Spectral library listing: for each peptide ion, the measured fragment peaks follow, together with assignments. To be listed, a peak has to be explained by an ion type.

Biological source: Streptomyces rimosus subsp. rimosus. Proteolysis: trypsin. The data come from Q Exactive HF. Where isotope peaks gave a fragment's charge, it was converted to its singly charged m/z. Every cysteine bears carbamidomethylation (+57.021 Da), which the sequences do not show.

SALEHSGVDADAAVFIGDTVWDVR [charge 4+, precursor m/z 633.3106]
175.1193 26 y1
187.0720 12 int DA
201.1229 12 int TV
215.1375 6 int LE-CO
242.1486 6 int AAV
243.1337 6 int LE
254.1499 5 b3-H2O
258.1086 20 int ADA
274.1879 100 y2
318.1801 7 int AVF
389.2130 6 y3
575.2957 32 y4
612.7783 10 b13(2+)
674.3636 8 y5
775.4136 12 y6
781.3955 16 b8
890.4423 13 y7
896.4088 6 b9
929.4442 15 y8-H2O
947.4567 60 y8
1060.5292 8 y9
1082.4757 44 b11
1153.5092 26 b12
1207.5909 8 y10
1224.5536 17 b13
ID confidence: 99%

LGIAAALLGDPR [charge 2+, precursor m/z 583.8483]
86.0973 100 imm. L/I
143.1183 4 a2
157.1338 4 int IA-CO
171.1131 5 b2
175.1194 14 y1
185.1289 9 int IA
242.1504 6 int GIA
272.1724 94 y2
284.1960 8 b3
313.1880 7 int GIAA
383.1950 3 int LGDP
469.3165 3 a6
497.3108 5 b6
557.3093 3 y5
670.3892 6 y6
741.4265 10 y7
812.4633 10 y8
883.5012 12 y9
ID confidence: 99%